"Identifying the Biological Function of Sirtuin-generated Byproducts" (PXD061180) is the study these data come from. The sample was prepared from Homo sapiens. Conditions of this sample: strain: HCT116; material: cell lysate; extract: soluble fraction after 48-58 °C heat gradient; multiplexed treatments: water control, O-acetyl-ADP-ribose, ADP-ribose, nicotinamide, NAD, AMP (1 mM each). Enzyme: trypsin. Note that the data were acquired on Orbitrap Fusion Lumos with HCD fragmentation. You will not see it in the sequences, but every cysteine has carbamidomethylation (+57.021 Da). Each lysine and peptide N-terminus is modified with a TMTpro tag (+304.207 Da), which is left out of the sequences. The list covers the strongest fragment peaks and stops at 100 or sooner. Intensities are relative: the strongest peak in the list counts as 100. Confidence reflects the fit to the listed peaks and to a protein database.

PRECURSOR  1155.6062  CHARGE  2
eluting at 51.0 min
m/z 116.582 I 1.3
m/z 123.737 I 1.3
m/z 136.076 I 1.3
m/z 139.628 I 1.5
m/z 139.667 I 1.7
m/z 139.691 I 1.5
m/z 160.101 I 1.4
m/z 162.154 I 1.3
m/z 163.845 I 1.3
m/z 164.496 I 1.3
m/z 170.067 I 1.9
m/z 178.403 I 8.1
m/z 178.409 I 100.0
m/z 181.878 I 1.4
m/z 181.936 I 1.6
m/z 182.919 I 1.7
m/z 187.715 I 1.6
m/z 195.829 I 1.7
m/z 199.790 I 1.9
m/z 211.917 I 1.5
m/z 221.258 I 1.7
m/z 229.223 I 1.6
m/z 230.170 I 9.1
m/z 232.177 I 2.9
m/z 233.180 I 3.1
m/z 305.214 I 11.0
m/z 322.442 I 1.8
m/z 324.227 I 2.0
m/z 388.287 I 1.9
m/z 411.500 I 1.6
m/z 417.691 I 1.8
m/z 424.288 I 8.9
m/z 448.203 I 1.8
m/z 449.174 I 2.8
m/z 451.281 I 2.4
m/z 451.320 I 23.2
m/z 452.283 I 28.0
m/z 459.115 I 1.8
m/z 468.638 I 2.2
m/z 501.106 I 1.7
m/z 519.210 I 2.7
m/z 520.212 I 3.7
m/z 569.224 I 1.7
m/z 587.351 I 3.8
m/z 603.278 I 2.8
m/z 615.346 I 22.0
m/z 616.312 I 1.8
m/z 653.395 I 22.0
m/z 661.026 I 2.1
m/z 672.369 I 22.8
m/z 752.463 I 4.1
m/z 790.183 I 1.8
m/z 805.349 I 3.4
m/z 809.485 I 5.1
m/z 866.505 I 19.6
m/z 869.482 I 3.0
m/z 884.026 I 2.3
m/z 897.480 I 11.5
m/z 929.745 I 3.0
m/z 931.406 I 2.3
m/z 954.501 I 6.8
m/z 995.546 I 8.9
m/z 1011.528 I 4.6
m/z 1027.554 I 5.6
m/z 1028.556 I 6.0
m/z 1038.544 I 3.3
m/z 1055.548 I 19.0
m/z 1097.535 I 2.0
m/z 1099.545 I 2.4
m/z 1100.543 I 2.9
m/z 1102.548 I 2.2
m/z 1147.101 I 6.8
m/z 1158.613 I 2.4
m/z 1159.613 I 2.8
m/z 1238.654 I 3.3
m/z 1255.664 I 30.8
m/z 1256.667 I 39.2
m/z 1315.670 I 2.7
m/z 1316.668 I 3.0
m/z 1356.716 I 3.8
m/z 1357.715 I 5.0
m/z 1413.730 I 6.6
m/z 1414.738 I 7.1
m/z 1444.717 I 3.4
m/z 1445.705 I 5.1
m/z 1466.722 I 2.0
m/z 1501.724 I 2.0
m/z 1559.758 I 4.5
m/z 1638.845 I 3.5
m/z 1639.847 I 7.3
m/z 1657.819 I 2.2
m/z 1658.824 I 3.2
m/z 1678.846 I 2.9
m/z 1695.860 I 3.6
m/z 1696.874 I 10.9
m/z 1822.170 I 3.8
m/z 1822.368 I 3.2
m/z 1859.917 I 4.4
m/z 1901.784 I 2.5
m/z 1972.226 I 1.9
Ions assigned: {"y(1) +K": 451.320, "y(2) +W[Oxidation]": 653.395, "y(3) +V": 752.463, "y(4) +G": 809.485, "y(5) +G": 866.505, "y(6) +E": 995.546, "y(7) +Y": 1158.613, "y(8) +P": 1255.664, "y(9) +T": 1356.716, "y(10) +G": 1413.730, "y(12) +PQ": 1638.845, "y(13) +G": 1695.860, "b(1) +F": 452.283, "b(2) +Y": 615.346, "b(3) +G": 672.369, "b(5) +PQ": 897.480, "b(6) +G": 954.501, "b(7) +T": 1055.548, "b(9) +PY": 1315.670, "b(10) +E": 1444.717, "b(11) +G": 1501.724, "b(13) +GV": 1657.819, "y(13)-NH3": 1678.846, "a(1)": 424.288, "a(2)": 587.351, "a(5)": 869.482, "a(7)": 1027.554, "parent-NH3++": 1147.101, "internal-PYEGGV": 603.278, "Imm-Y": 136.076, "cleaved tag": 305.214, "a(7) M+1": 1028.556, "y(7) M+1": 1159.613, "y(8) M+1": 1256.667, "b(9) M+1": 1316.668, "y(9) M+1": 1357.715, "y(10) M+1": 1414.738, "b(13) M+1": 1658.824}
Suggested sequence: FYGPQGTPYEGGVW[Oxidation]K, high, 90%
Modified residues: oxidation on W14
Calculated mass: 2309.1978 Da
Intensity explained: 58%
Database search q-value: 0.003
Source protein: Ubiquitin-conjugating enzyme E2 H (UBE2H, P62256)
Stretches of unproven order: P4-Q5